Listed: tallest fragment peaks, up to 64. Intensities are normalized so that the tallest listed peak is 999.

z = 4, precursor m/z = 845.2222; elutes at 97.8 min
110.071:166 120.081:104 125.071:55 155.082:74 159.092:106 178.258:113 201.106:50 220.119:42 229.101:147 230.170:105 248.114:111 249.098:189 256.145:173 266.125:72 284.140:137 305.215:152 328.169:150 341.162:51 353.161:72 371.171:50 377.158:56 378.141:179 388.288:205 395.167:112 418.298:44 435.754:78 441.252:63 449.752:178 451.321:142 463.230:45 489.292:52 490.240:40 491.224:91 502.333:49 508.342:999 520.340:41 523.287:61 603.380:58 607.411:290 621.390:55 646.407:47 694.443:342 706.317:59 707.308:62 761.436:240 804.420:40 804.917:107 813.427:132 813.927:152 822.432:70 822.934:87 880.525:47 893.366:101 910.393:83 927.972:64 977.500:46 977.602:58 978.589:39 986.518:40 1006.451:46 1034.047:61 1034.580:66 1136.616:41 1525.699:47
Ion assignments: 451.321 y1 +K[+304.2071], 508.342 y2 +G, 607.411 y3 +V, 694.443 y4 +S, 880.525 y5 +W, 489.292 y6++ +P, 266.125 b2 +QH, 395.167 b3 +E, 910.393 b8, 822.432 b12++, 248.114 b2-H2O, 249.098 b2-NH3, 377.158 b3-H2O, 378.141 b3-NH3, 490.240 b4-H2O, 491.224 b4-NH3, 706.317 b6-H2O, 707.308 b6-NH3, 893.366 b8-NH3, 1006.451 b9-NH3, 813.427 b12-H2O++, 813.927 b12-NH3++, 927.972 b14-NH3++, 977.500 b15-NH3++, 1034.047 b16-NH3++, 155.082 int(GP), 201.106 int(PM-CO), 229.101 int(PM), 256.145 int(PW-CO), 284.140 int(PW), 328.169 int(PMV), 341.162 int(GPW), 353.161 int(PWS-H2O), 371.171 int(PWS), 441.252 int(PMVL), 502.333 int(SK[+304.2071]-H2O), 520.340 int(SK[+304.2071]), 603.380 int(TSK[+304.2071]-H2O), 621.390 int(TSK[+304.2071]), 110.071 imm. H, 120.081 imm. F, 159.092 imm. W, 305.215 intact tag, 822.934 b12++ 13C
Peptide call: QHEITDGEITSK[+304.2071]PMVLFLGPWSVGK[+304.2071] (0.90)
Formula: C142[13C]14H247N33[15N]4O43S; Theoretical neutral mass: 3376.8350 Da; Mass error: +7.3 ppm; Matched intensity: 77%; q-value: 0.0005; Source protein: Sarcalumenin (Srl, Q7TQ48); Protein positions: 81-105; Order taken from the database: Q1-H2, I4-E8, I9-K12, P13-G19

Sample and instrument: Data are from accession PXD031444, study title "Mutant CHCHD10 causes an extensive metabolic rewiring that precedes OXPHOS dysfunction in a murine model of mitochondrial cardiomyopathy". Taxonomy: Mus musculus. Recorded for this sample: material: heart. The digest was prepared with trypsin. Run on Orbitrap Fusion Lumos, fragmented with HCD.